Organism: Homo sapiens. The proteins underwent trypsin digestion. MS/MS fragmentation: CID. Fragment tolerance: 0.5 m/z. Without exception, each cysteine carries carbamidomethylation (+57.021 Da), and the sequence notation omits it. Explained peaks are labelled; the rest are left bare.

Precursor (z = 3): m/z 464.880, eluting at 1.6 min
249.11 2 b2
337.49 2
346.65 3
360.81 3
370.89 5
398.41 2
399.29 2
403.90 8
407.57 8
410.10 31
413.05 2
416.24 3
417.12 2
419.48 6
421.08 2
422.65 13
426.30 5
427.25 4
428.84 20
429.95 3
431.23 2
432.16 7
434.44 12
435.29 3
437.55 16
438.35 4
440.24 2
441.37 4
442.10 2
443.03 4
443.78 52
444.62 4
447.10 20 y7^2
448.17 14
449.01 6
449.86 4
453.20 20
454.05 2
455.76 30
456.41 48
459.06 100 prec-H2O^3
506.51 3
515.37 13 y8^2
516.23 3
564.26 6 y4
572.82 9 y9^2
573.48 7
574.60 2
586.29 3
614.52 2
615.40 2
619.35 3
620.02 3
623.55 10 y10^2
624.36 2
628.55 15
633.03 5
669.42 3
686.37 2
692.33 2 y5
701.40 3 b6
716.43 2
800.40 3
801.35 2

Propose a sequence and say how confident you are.
- M[Oxidation]TDHSIKECQK, probability 99%